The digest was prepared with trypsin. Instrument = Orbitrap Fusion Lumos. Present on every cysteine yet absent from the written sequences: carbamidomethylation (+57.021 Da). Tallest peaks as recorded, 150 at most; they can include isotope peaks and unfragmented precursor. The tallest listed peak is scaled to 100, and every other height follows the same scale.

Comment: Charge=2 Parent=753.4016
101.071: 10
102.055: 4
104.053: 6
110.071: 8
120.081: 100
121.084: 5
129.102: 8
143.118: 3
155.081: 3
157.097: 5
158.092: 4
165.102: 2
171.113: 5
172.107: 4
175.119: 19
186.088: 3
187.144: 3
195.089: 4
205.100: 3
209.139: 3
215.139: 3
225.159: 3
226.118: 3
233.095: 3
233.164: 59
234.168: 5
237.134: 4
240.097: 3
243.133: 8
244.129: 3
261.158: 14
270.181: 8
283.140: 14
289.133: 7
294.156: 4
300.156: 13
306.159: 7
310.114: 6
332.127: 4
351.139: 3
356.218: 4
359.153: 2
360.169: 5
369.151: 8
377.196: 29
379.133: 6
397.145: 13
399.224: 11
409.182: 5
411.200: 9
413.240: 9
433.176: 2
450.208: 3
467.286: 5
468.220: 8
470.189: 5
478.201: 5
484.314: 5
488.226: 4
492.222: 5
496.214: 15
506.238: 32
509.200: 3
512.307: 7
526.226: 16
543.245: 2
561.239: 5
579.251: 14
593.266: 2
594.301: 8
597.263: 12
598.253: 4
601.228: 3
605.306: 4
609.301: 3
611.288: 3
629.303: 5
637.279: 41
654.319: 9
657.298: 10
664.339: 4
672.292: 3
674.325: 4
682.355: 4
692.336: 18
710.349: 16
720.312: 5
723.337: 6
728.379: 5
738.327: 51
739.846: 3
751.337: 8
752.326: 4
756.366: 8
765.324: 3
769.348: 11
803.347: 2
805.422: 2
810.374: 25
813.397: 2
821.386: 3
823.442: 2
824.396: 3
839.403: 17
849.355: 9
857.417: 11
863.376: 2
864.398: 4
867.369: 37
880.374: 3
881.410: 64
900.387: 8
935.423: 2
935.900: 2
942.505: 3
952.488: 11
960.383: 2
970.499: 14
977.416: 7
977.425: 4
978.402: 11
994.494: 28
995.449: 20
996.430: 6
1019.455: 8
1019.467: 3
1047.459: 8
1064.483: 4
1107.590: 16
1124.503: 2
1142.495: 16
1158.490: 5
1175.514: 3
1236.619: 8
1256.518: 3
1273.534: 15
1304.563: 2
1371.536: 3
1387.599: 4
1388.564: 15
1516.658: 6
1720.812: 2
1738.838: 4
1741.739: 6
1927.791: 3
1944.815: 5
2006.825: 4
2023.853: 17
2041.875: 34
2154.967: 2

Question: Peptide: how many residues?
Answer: 14 residues.

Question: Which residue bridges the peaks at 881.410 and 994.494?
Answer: Taking the difference yields 113.084, in agreement with leucine or isoleucine (L/I), residue mass 113.084.

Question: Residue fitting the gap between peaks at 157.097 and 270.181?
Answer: A gap of 113.084 fits leucine or isoleucine (L/I), residue mass 113.084.

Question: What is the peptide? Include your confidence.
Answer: VGLELIASENFASR
ID confidence: secure

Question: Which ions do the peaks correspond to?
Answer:
- imm(E), 102.06
- imm(F), 120.08
- imm(F) isotope, 121.08
- a2, 129.10
- b2, 157.10
- y1-NH3, 158.09
- y1, 175.12
- b3, 270.18
- internal GLE, 300.16
- internal LEL, 356.22
- b4, 399.22
- internal GLEL, 413.24
- a5, 484.31
- b5, 512.31
- y5, 594.30
- y6, 723.34
- y7, 810.37
- y8, 881.41
- y9, 994.49
- y11, 1236.62

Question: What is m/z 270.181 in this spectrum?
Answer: m/z 270.181: b3, the first 3 residues (VGL), charge 1+.